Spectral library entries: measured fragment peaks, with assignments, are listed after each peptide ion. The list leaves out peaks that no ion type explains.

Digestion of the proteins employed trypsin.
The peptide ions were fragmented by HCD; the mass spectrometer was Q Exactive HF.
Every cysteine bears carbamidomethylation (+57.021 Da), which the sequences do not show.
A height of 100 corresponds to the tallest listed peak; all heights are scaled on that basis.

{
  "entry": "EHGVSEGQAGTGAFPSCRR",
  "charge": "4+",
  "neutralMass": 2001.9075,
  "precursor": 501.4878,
  "Mz": [554.770, 590.288, 120.081, 175.119, 475.735, 129.103, 110.072, 658.310, 129.066, 526.259, 581.283, 545.764, 186.088, 101.071, 102.055, 187.108, 639.273, 423.199, 324.130, 249.098, 338.171, 510.231, 159.076, 411.706, 824.354, 267.109, 157.097, 696.293, 112.087, 492.221, 141.066],
  "RelativeIntensity": [100, 82, 55, 53, 43, 43, 40, 25, 24, 24, 23, 22, 20, 20, 17, 17, 16, 14, 14, 14, 13, 13, 13, 12, 12, 12, 11, 10, 10, 10, 10],
  "annotation": ["y10^2", "y11^2", "immonium F", "y1", "y8^2", "internal GV-28", "immonium H", "y5-17", "internal AG", "y9^2", "y11-18^2", "y10-18^2", "internal GQ", "immonium Q", "a1", "internal VS", "b6", "b4", "b3", "b2-18", "y5^2", "b5", "internal GT", "y6^2", "b8", "b2", "internal GV", "b7", "immonium R-17", "b5-18", "internal GT-18"]
}
Probability correct: 99%

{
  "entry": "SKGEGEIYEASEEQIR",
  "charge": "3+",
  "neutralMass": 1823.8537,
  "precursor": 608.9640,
  "Mz": [136.076, 761.379, 545.305, 832.416, 175.119, 701.347, 674.347, 102.056, 588.263, 961.458, 293.114, 416.262, 265.119, 864.410, 288.203, 943.449, 217.082, 993.453, 159.077, 187.072, 101.072, 683.337, 673.352, 189.087, 216.135, 158.093, 249.160, 814.406, 1124.522, 277.155, 199.072, 743.369, 656.335, 300.156, 373.136],
  "RelativeIntensity": [100, 44, 40, 38, 36, 29, 23, 23, 15, 15, 14, 11, 10, 9, 9, 8, 8, 7, 7, 6, 6, 6, 6, 6, 5, 5, 5, 4, 4, 4, 4, 3, 3, 3, 3],
  "annotation": ["immonium Y", "y6", "y4", "y7", "y1", "b7", "y5", "immonium E", "b6", "y8", "internal YE", "y3", "internal YE-28", "b8", "y2", "y8-18", "internal SE", "b9", "internal AS", "internal GE", "immonium Q", "b7-18", "a7", "internal SE-28", "b2", "y1-17", "internal IY-28", "y7-18", "y9", "internal IY", "internal SE-18", "y6-18", "y5-18", "internal GEI", "internal GEGE"]
}
Probability correct: 99%